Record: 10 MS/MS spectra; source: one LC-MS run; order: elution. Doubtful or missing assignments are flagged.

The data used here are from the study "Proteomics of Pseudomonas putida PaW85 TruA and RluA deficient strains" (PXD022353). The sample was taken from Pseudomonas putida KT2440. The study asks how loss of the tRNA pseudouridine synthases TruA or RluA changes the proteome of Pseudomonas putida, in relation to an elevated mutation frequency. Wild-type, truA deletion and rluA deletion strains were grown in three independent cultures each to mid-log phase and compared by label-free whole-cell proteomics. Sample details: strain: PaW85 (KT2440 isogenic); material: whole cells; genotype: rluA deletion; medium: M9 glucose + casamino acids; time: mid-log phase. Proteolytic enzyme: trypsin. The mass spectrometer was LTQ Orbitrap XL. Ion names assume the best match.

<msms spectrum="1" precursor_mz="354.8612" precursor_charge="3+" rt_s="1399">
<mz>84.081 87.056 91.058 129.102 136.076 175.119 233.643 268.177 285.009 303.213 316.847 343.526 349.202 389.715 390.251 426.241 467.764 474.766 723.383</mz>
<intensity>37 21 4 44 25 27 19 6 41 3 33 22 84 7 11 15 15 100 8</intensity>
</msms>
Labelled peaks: y1 +R (175.119) | y2 +K (303.213) | y3(2+) +Y (233.643) | y5 +QE (723.383) | y6(2+) +K (426.241) | y7(2+) +P (474.766) | y7(3+) (316.847) | a1 (87.056) | K-NH3 immonium (84.081) | Y immonium (136.076)
Match: NPKQEYKR (prob. 0.99)
Neutral mass: 1061.562 Da; Residues whose order the peaks leave open: Q4-E5

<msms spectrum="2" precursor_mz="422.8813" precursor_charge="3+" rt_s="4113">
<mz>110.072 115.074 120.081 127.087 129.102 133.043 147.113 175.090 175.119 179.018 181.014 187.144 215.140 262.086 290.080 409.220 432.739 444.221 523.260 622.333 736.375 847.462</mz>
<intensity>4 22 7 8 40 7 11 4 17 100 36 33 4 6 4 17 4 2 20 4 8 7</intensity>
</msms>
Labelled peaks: y1 +R (175.119) | y3 +SF (409.220) | y4 +N (523.260) | y5 +V (622.333) | y6 +N (736.375) | y7(2+) +K (432.739) | b2 +C[Carbamidomethyl]E (290.080) | a1 (133.043) | a2 (262.086) | F immonium (120.081)
Match: C[Carbamidomethyl]EIKNVNSFR (prob. 0.99)
Neutral mass: 1265.622 Da; Residues whose order the peaks leave open: C1-E2, S8-F9

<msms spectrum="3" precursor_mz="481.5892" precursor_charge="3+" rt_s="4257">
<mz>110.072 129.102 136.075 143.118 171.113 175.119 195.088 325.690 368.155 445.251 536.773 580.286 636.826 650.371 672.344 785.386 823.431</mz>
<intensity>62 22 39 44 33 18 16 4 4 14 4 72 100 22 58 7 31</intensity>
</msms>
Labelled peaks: y1 +R (175.119) | y4 +AQA (445.251) | y7 +PQD (785.386) | y9(2+) +MR (536.773) | y10(2+) +S (580.286) | y11(2+) +L (636.826) | y12(2+) +A (672.344) | b2 +VA (171.113) | a2 (143.118)
Match: VALSMRPQDAQAR (prob. 0.99)
Neutral mass: 1441.746 Da; Residues whose order the peaks leave open: M5-R6, P7-D9, A10-A12

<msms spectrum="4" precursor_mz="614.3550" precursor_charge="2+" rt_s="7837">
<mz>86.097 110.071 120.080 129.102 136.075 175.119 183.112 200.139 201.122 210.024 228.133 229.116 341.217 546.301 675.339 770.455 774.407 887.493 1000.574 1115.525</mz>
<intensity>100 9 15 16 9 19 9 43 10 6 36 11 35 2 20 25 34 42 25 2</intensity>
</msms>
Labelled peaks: y1 +R (175.119) | y5 (546.301) | y6 +E (675.339) | y7 +V (774.407) | y8 +L (887.493) | y9 +L (1000.574) | b2 +NL (228.133) | b3 +L (341.217) | a2 (200.139) | int(VE-CO) (201.122) | int(VE) (229.116) | L/I immonium (86.097)
Match: NLLLVEQSGVR (prob. 0.99)
Neutral mass: 1226.695 Da; Residues whose order the peaks leave open: N1-L2, Q7-V10

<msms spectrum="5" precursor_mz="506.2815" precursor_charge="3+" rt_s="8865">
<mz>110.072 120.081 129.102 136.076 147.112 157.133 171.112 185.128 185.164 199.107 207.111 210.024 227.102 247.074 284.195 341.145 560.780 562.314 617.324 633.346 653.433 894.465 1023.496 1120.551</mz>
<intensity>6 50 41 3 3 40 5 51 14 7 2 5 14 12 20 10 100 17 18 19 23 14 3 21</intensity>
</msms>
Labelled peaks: y1 +K (147.112) | y5 (562.314) | y6 +A (633.346) | y8 +NF (894.465) | y9 +E (1023.496) | y10 +P (1120.551) | y10(2+) (560.780) | y11(2+) +L (617.324) | b2 +LA (185.128) | b3 +V (284.195) | y1-H2O (129.102) | a2 (157.133) | int(AV) (171.112) | int(PE-CO) (199.107) | int(PE) (227.102) | int(PEN) (341.145) | F immonium (120.081)
Match: LAVLPENFAAMGRK (prob. 0.99)
Neutral mass: 1515.823 Da; Residues whose order the peaks leave open: L1-A2, N7-F8, A10-R13

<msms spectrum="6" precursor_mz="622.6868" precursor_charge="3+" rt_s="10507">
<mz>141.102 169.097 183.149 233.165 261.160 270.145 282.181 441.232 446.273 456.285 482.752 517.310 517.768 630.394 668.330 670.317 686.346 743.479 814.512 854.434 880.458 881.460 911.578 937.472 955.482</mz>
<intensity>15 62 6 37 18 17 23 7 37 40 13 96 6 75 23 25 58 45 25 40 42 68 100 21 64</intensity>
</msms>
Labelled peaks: y4 (446.273) | y5 +A (517.310) | y6 +L (630.394) | y7 +L (743.479) | y8 +A (814.512) | y9 +P (911.578) | y9(2+) (456.285) | b6 (686.346) | b8 +PA (854.434) | b9 +T (955.482) | b6-H2O (668.330) | b9-H2O (937.472) | b10-H2O(2+) (517.768) | int(PA-CO) (141.102) | int(PA) (169.097) | int(TPA) (270.145) | int(PAL) (282.181)
Match: ERAEVTPATPALLAALSR (prob. 0.90)
Neutral mass: 1865.039 Da; Residues whose order the peaks leave open: E1-T6, P7-A8, A15-R18

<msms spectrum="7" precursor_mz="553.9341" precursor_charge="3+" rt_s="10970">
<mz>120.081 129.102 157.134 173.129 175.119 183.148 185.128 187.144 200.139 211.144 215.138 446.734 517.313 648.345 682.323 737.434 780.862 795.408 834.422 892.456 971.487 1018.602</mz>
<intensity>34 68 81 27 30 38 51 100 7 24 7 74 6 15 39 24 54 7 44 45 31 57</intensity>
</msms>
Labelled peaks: y1 +R (175.119) | y5 (517.313) | y6 +M (648.345) | y7 +W (834.422) | y8 +H (971.487) | y14(2+) (780.862) | a2 (129.102)
Match: VGGGTMWHWMGTALR (prob. 0.90)
Neutral mass: 1658.780 Da; Residues whose order the peaks leave open: G2-W7, G11-L14

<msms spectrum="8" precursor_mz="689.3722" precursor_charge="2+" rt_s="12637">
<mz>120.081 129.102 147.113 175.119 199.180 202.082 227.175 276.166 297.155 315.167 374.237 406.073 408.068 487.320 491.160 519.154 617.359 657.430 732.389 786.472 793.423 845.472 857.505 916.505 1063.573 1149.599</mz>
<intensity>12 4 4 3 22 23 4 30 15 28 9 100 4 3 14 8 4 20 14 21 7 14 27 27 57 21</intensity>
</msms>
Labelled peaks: y1 +R (175.119) | y2 +T (276.166) | y5 +LID (617.359) | y6 +D (732.389) | y7 +L (845.472) | y8 +A (916.505) | y9 +F (1063.573) | b2 +NS (202.082) | b3 +I (315.167) | b3-H2O (297.155) | int(LI-CO) (199.180) | int(LI) (227.175) | F immonium (120.081)
Match: NSIFALDLIDTR (prob. 0.50); else NSIFALDIIDTR (prob. 0.50)
The sequence fits with Ile and with Leu.
Neutral mass: 1376.730 Da

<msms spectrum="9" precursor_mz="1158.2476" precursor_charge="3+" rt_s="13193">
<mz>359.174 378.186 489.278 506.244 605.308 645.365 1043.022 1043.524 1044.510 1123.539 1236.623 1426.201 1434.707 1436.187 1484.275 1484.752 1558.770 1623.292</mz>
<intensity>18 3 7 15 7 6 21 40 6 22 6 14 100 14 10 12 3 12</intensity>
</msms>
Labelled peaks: y4 (489.278) | y6 +GV (645.365) | y10 (1123.539) | y11 +I (1236.623) | y25(2+) (1434.707) | y26(2+) +V (1484.275) | y28(2+) +MF (1623.292) | b3 +VQM (359.174) | b4 +F (506.244) | b5 +V (605.308) | y25-NH3(2+) (1426.201)
Match: VQMFVPPLNRDYVSLNESFISNNYGVSINR (prob. 0.90)
Neutral mass: 3471.721 Da; Residues whose order the peaks leave open: V1-Q2, P6-F19, S21-Y24, G25-V26, S27-R30

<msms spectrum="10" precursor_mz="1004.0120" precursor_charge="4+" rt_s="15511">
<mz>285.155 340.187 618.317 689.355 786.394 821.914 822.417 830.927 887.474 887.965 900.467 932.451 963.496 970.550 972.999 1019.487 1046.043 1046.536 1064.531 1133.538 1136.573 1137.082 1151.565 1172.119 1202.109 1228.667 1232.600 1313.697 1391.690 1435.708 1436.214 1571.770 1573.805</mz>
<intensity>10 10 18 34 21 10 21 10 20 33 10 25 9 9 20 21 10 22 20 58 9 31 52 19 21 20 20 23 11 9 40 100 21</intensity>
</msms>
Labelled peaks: y5 (618.317) | y6 +A (689.355) | y8 +GW (932.451) | y9 +S (1019.487) | y10 +N (1133.538) | y11 +V (1232.600) | y14 +PEL (1571.770) | y14(2+) (786.394) | y15(2+) +A (821.914) | b15(2+) (830.927) | b16(2+) +L (887.474) | b20(2+) (1136.573) | b15-NH3(2+) (822.417) | b18-NH3(2+) (972.999) | b19-H2O(2+) (1046.043) | b19-NH3(2+) (1046.536) | int(PEL) (340.187)
Match: IHVLSLC[Carbamidomethyl]HDLTGNSLLTSFYVAPELVNSGWAELNSR (prob. 0.90)
Neutral mass: 4012.019 Da; Residues whose order the peaks leave open: I1-L15, T17-Y20, P23-L25, G29-W30, E32-R36